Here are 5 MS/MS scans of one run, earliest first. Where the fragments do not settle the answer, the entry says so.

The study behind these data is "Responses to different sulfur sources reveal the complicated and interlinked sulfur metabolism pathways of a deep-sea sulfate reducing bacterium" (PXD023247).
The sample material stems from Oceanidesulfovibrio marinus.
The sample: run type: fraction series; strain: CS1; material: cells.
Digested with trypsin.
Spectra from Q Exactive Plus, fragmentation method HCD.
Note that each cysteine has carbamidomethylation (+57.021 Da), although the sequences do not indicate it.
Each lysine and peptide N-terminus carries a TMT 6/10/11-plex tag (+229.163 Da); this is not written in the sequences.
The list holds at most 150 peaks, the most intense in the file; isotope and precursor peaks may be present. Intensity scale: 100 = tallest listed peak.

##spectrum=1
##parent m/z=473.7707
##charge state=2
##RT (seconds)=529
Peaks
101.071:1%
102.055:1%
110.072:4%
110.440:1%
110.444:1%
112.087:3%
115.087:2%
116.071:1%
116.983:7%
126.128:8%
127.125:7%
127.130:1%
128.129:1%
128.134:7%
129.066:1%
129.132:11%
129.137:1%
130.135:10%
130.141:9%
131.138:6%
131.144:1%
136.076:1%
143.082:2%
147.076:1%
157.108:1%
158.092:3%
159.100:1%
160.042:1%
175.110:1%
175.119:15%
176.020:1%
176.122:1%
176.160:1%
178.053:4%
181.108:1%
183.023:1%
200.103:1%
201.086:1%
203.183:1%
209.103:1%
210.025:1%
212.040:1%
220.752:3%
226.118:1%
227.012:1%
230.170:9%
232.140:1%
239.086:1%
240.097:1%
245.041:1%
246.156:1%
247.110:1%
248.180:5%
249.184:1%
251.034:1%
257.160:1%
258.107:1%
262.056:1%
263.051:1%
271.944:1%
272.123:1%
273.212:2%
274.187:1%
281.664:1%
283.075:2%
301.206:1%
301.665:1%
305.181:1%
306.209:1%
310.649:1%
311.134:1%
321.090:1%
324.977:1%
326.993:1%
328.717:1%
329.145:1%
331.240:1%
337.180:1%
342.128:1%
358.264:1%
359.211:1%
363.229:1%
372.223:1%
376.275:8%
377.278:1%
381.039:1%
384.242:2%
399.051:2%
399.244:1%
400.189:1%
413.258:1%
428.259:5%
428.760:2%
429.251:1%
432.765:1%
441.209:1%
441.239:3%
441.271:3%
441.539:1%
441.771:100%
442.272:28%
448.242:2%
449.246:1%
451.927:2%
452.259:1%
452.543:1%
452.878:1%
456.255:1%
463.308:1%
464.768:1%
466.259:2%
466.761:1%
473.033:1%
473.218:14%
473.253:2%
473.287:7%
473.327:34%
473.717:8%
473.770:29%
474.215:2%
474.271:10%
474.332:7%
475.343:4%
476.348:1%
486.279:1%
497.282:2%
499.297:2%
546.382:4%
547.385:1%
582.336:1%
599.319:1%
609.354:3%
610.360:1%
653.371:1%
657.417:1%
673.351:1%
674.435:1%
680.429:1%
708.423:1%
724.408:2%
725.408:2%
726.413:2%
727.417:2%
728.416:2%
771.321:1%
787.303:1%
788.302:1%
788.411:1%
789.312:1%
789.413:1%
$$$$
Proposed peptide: no confident match

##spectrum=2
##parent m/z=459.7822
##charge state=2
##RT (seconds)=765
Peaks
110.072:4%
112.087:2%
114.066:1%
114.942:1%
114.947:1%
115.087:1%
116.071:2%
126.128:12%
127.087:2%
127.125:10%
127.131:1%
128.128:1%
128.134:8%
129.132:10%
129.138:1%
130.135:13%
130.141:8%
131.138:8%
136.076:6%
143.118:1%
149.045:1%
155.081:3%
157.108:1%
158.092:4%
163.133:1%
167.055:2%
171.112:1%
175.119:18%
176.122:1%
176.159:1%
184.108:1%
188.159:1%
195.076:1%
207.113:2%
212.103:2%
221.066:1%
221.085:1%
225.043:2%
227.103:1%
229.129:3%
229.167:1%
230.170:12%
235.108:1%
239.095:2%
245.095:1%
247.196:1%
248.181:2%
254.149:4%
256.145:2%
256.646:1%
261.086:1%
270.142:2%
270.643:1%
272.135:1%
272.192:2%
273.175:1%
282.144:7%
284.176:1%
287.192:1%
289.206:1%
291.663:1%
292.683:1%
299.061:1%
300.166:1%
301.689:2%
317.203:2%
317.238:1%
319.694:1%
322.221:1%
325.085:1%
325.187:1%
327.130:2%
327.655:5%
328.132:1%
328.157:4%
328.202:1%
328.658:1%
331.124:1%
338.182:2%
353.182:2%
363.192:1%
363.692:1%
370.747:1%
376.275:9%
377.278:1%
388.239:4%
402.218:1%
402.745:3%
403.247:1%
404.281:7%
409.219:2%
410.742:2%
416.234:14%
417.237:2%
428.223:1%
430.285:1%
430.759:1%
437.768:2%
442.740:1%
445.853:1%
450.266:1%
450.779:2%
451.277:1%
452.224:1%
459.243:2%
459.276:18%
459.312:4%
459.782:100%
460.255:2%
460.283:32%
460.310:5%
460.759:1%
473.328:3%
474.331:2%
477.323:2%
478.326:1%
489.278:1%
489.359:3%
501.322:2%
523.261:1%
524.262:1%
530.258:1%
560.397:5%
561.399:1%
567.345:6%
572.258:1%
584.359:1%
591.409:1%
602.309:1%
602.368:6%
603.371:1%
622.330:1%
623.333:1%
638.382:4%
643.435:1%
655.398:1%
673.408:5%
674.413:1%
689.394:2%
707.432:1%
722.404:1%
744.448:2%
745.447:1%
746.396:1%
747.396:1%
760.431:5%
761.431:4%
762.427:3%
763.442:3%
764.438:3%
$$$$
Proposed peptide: SLATAAR (75%) / another sequence or form (25%)
Identified fragments:
m/z 112.087: imm R-NH3
m/z 126.128: reporter ion
m/z 127.125: reporter ion
m/z 127.131: reporter ion
m/z 128.128: reporter ion
m/z 128.134: reporter ion
m/z 129.132: reporter ion
m/z 129.138: reporter ion
m/z 130.135: reporter ion
m/z 130.141: reporter ion
m/z 131.138: reporter ion
m/z 157.108: y1-H2O
m/z 158.092: y1-NH3
m/z 175.119: y1
m/z 176.122: y1 13C
m/z 229.129: y2-NH3
m/z 230.170: tag ion
m/z 289.206: a1
m/z 292.683: y6-H2O²⁺
m/z 300.166: y3-NH3
m/z 301.689: y6²⁺
m/z 317.203: b1
m/z 430.285: b2
m/z 450.779: prec-H2O²⁺
m/z 451.277: prec-H2O²⁺ 13C
m/z 459.782: prec²⁺
m/z 460.283: prec²⁺ 13C
m/z 473.328: a3
m/z 474.331: a3 13C
m/z 489.278: y5
m/z 501.322: b3
m/z 584.359: b4-H2O
m/z 602.368: b4
m/z 603.371: b4 13C
m/z 655.398: b5-H2O
m/z 673.408: b5
m/z 674.413: b5 13C
m/z 744.448: b6
m/z 745.447: b6 13C

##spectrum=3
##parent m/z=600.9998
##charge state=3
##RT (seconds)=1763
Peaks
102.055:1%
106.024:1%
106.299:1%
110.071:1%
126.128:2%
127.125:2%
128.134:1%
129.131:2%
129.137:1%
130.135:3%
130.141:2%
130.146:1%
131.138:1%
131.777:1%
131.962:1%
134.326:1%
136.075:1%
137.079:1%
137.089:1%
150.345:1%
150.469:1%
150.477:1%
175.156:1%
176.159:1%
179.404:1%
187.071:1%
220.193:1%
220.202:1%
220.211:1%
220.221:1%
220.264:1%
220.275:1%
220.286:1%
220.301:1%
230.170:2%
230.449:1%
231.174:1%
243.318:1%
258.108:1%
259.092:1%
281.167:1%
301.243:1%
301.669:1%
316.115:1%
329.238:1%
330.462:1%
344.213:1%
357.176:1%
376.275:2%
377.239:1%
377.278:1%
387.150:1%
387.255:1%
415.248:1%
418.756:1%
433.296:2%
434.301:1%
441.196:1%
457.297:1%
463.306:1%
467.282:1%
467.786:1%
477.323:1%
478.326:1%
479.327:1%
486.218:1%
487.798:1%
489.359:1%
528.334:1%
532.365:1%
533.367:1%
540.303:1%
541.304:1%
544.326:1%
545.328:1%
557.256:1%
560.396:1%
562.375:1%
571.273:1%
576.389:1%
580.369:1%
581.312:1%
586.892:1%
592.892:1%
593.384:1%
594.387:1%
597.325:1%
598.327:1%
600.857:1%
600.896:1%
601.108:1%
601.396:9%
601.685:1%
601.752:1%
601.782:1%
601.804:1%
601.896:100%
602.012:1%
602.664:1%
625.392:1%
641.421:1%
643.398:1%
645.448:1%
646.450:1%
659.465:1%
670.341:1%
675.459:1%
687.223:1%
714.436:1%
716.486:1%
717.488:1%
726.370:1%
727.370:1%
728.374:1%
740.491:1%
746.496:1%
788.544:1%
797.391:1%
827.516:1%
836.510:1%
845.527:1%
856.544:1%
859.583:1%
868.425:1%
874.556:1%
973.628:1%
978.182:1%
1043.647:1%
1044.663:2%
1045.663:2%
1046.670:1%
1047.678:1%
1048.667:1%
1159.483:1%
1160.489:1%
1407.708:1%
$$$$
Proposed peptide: TSYESAPPYVTK (75%) / another sequence or form (25%)
Identified fragments:
m/z 102.055: imm E
m/z 126.128: reporter ion
m/z 127.125: reporter ion
m/z 128.134: reporter ion
m/z 129.131: reporter ion
m/z 129.137: reporter ion
m/z 130.135: reporter ion
m/z 130.141: reporter ion
m/z 130.146: reporter ion
m/z 131.138: reporter ion
m/z 136.075: imm Y
m/z 137.079: imm Y 13C
m/z 230.170: tag ion
m/z 231.174: tag ion 13C
m/z 376.275: y1
m/z 377.278: y1 13C
m/z 418.756: y5²⁺
m/z 467.282: y6²⁺
m/z 467.786: y6²⁺ 13C
m/z 477.323: y2
m/z 478.326: y2 13C
m/z 479.327: y2 13C2
m/z 576.389: y3
m/z 581.312: b3
m/z 727.370: y11-NH3²⁺
m/z 797.391: b5
m/z 836.510: y5
m/z 868.425: b6
m/z 1407.708: b11-H2O

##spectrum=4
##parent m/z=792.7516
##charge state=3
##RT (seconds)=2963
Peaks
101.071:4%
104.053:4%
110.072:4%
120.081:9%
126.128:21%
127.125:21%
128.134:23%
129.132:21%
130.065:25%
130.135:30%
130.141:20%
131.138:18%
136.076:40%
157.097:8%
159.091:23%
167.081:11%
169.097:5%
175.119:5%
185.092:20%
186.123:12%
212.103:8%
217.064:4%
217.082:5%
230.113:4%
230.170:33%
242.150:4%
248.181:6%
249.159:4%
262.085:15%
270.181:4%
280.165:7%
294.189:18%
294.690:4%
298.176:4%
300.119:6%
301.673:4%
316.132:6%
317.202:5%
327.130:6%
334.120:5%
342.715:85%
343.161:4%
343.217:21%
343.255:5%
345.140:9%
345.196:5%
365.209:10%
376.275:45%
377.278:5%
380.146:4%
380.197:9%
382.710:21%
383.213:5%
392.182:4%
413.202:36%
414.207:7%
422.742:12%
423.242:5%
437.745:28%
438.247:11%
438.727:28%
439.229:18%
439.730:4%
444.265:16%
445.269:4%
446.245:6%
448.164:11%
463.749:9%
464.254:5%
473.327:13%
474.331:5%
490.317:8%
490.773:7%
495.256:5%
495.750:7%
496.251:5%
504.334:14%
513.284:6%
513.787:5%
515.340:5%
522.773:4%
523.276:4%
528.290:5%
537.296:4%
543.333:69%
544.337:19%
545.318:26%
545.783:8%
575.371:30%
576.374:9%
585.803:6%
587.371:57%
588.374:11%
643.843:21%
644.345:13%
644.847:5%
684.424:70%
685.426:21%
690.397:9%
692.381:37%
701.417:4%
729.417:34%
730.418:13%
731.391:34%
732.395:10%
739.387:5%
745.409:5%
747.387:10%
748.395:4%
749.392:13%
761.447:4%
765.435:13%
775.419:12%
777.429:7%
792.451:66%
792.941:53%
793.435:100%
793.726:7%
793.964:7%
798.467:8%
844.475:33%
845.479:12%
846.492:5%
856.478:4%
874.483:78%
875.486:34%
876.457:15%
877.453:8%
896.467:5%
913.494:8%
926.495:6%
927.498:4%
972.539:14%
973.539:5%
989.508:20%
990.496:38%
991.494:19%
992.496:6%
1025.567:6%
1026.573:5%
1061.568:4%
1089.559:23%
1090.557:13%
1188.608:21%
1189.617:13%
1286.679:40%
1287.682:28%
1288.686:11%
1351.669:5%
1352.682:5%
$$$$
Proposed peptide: unknown

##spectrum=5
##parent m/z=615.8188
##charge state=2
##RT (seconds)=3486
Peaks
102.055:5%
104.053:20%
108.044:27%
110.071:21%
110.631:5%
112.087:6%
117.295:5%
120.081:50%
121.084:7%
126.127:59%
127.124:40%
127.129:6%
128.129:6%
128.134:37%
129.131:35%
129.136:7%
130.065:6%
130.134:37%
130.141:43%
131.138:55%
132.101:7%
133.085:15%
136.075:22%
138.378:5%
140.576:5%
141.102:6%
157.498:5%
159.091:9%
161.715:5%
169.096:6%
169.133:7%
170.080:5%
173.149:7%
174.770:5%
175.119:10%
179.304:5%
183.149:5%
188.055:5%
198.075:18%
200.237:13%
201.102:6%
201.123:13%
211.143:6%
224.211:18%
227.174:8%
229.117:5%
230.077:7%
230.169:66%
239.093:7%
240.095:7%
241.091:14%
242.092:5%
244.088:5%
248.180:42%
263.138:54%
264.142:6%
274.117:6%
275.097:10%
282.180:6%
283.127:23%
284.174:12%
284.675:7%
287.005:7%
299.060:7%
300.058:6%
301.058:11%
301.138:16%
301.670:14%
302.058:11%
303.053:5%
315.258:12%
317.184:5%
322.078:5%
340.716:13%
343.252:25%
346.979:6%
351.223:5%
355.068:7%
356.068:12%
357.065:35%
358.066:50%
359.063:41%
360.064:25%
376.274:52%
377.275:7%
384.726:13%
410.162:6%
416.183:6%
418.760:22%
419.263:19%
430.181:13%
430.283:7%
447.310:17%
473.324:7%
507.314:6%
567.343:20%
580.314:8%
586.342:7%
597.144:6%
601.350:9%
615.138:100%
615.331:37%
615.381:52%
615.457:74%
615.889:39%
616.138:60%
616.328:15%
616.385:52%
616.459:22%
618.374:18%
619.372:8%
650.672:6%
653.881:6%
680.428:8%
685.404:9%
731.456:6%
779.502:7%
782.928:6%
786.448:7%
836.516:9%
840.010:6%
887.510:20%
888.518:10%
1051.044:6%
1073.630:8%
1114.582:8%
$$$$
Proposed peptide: no confident match